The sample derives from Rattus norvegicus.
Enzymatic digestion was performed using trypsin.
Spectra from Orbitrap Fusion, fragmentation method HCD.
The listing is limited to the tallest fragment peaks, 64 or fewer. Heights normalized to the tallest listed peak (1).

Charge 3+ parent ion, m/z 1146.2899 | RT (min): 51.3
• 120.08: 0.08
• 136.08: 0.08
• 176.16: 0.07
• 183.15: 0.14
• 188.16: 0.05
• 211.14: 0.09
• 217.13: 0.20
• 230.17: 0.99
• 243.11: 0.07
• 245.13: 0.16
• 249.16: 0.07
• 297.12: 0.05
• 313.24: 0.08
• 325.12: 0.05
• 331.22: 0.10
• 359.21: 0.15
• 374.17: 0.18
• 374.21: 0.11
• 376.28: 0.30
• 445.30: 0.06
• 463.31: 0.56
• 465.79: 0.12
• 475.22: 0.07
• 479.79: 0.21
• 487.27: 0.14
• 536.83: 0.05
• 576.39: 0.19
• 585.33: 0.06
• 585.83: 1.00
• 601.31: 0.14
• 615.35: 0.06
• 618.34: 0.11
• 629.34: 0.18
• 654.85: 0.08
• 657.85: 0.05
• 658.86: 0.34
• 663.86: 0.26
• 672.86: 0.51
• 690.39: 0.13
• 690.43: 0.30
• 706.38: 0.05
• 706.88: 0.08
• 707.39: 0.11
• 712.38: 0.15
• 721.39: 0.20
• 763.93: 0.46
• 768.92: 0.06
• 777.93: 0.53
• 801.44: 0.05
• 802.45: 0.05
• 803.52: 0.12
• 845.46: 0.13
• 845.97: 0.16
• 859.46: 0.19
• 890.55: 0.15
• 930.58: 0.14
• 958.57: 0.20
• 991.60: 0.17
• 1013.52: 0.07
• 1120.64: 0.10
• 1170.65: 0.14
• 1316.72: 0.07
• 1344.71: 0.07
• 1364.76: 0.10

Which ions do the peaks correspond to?
y1 376.28
y2 463.31
y3 576.39
y4 690.43
y5 803.52
y6 890.55
y7 991.60
y8 1120.64
y10 1364.76
b1 359.21
b2 487.27
b3 601.31
b4 958.57
b4^2 479.79
b6 1170.65
b6^2 585.83
b7^2 629.34
b8 1344.71
b8^2 672.86
b9^2 721.39
b10^2 777.93
b11^2 859.46
y2-H2O 445.30
b8-H2O^2 663.86
b9-H2O^2 712.38
b10-H2O^2 768.92
a1 331.22
a4 930.58
a8 1316.72
int. PL-CO 183.15
int. PL 211.14
int. PF-CO 217.13
int. QN 243.11
int. PF 245.13
int. PFE 374.17
int. PLY 374.21
int. PFET 475.22
int. PLYIQ 615.35
imm(F) 120.08
imm(Y) 136.08
tag ion 230.17

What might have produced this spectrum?
(+229.16)-EQNK(+229.16)PDSSPLYIQNPFETSLNISK(+229.16)
Chance of being right: 0.99

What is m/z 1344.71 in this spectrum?
m/z 1344.71 is assigned as b8, that is, the first 8 residues (EQNKPDSS), charge 1+.

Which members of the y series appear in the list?
y1, y2, y3, y4, y5, y6, y7, y8 and y10.

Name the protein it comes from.
Mitochondrial poly(A) polymerase (Mtpap, D3ZPN5), residues 486 to 509.

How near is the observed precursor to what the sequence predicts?
-0.5 ppm, based on a calculated m/z of 1146.2904.